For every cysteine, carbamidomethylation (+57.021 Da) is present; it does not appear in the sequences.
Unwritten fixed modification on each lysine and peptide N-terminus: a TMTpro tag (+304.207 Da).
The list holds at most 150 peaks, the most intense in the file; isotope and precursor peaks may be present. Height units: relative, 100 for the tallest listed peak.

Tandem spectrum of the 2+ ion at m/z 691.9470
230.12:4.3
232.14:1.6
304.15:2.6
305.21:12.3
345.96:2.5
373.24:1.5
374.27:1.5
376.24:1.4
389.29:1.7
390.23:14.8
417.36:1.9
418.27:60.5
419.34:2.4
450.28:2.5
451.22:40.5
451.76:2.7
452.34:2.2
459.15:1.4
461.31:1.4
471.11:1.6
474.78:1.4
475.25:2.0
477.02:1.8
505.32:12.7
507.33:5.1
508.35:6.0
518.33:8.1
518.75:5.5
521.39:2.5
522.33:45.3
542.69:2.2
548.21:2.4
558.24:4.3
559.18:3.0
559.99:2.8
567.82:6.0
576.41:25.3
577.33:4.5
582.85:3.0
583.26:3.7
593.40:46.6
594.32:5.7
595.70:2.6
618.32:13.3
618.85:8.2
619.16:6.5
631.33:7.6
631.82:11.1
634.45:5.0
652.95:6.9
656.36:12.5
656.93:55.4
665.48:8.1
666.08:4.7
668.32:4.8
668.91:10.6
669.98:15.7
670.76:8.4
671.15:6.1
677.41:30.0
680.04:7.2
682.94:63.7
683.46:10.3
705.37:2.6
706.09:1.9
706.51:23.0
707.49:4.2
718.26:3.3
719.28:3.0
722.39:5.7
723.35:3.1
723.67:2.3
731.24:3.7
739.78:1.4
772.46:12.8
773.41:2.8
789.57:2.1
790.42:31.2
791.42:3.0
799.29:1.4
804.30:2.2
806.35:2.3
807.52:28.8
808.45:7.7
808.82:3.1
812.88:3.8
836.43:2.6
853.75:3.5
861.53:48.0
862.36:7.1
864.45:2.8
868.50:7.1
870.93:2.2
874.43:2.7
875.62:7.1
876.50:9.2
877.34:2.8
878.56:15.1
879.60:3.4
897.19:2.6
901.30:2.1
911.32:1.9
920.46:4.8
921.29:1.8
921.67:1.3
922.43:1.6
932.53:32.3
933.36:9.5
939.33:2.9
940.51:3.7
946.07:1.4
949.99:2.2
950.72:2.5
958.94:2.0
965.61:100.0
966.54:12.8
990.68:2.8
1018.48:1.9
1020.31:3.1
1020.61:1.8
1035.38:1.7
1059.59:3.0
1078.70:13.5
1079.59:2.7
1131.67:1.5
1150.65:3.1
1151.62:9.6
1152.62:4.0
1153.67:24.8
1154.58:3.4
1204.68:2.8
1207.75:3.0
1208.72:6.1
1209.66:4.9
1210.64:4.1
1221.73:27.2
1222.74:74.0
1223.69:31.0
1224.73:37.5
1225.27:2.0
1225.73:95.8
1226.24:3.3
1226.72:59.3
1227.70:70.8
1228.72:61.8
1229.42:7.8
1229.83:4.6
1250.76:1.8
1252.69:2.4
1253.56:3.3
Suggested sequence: ISATLAAK
Match confidence: almost certain, 99%
Close rivals: -
Formula: C50[13C]14H113N11[15N]4O17
Calculated monoisotopic mass: 1381.8790 Da
Cleavages seen: 7 of 7
From protein: 1-deoxy-D-xylulose-5-phosphate synthase (dxs, A0A291QKB6)
Location: 615-622
Organism: Streptomyces formicae
Order taken from the database: none
Peak labels:
451.22	y1
522.33	y2
593.40	y3
706.51	y4
807.52	y5
878.56	y6
965.61	y7
418.27	b1
505.32	b2
576.41	b3
677.41	b4
790.42	b5
861.53	b6
932.53	b7
789.57	y5-H2O
772.46	b5-H2O
390.23	a1
682.94	precursor-H2O^2
419.34	b1+i
577.33	b3+i
594.32	y3+i
707.49	y4+i
773.41	b5-H2O+i
791.42	b5+i
808.45	y5+i
862.36	b6+i
879.60	y6+i
933.36	b7+i
966.54	y7+i

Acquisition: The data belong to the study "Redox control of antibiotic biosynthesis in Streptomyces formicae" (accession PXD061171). The sample was prepared from Streptomyces formicae. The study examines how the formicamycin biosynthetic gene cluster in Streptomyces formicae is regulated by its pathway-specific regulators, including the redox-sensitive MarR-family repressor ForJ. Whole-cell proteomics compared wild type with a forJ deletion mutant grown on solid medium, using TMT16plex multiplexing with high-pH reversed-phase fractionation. The sample: material: whole-cell biomass; medium: SFM agar; time: 5 days growth. The proteins underwent trypsin digestion. Fragmentation: CID; instrument: Orbitrap Eclipse. Fragments were measured at unit resolution, so match them within 0.5 m/z.